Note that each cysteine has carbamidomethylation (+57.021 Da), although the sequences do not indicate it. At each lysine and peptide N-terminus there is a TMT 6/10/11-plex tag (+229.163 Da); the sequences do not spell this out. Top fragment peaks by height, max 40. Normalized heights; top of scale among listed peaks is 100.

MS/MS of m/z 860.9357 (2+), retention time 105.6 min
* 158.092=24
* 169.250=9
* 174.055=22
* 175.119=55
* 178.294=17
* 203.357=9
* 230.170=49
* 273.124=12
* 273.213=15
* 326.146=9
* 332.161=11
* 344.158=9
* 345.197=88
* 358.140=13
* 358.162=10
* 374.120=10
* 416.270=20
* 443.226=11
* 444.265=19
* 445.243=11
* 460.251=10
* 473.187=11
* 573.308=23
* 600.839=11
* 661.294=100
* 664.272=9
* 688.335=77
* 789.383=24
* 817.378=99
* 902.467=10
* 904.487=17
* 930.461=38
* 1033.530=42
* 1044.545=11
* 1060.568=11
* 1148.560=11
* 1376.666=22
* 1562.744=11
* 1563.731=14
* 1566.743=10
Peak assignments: 158.09: y1-NH3; 175.12: y1; 230.17: tag ion; 332.16: int LW[Dioxidation]; 344.16: y3-NH3; 345.20: b1; 358.16: int DEI; 374.12: int EDE; 416.27: a2; 443.23: y4-NH3; 444.27: b2; 445.24: int ILW[Dioxidation]; 460.25: y4; 473.19: int VEDE; 573.31: b3; 661.29: y5-NH3; 688.34: b4; 789.38: a5; 817.38: b5; 902.47: a6; 904.49: y7; 930.46: b6; 1033.53: y8; 1148.56: y9; 1376.67: y11
ID: DVEDEILW[Dioxidation]VGER
Chance of being right: 0.90
Modified residues: dioxidation on W8; Error: +2.9 ppm; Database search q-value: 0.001; Taxon: Mus musculus; Order taken from the database: L7-W8, V9-E11

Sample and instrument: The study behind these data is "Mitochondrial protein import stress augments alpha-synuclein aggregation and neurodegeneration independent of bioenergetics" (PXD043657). The sample under study is from Mus musculus. Mouse model of Parkinson disease expressing A53T alpha-synuclein was compared with the same model carrying a mild mitochondrial protein import clogger (Ant1 mutant). Detergent-insoluble fractions of spinal cord were analysed by TMT proteomics to find co-aggregating mitochondrial proteins. Recorded for this sample: material: spinal cord, Triton X-100 insoluble fraction; extract: 0.5% Triton X-100 insoluble fraction. Protein cleavage by trypsin. Mass spectrometer used: Orbitrap Fusion Lumos.